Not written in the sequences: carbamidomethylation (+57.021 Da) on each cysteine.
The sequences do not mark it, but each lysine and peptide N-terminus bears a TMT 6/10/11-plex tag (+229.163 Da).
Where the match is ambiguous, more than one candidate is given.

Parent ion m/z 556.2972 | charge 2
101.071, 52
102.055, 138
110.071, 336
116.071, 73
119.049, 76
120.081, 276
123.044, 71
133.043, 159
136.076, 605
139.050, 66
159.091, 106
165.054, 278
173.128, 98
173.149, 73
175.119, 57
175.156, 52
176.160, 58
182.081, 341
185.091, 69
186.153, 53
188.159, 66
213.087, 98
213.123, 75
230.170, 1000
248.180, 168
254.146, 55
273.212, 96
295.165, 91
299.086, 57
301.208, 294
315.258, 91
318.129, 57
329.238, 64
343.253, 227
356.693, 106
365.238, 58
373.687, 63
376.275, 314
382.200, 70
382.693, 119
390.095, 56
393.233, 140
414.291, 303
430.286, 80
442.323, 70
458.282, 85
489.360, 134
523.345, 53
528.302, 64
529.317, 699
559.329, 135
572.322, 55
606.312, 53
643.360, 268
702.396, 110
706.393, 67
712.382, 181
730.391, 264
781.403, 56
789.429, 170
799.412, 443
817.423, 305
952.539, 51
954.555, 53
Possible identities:
#1 ALDNSSLY | secure, 99%
Modified residues: only the fixed ones | Theoretical neutral mass: 1110.5760 Da | Backbone bonds with an ion: 7 of 7 | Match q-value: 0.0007 | Neutral mass: 1110.580 Da | Peptide ends: one end was not made by the enzyme | Residues the ladder does not order: none
Assigned peaks: 182.081 -> y(1)+ +Y; 295.165 -> y(2)+ +L; 382.200 -> y(3)+ +S; 301.208 -> b(1)+ +A; 414.291 -> b(2)+ +L; 529.317 -> b(3)+ +D; 643.360 -> b(4)+ +N; 730.391 -> b(5)+ +S; 817.423 -> b(6)+ +S; 712.382 -> b(5)-H2O+; 799.412 -> b(6)-H2O+; 273.212 -> a(1)+; 702.396 -> a(5)+; 789.429 -> a(6)+; 136.076 -> immonium Y; 230.170 -> whole tag

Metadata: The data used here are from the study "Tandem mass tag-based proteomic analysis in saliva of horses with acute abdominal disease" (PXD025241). The sample was sourced from Equus caballus. Experimental condition: material: saliva; mixed conditions: acute abdominal disease and healthy horses with pooled internal standard. Proteolysis: trypsin. Measurements were performed with Q Exactive Plus as the instrument.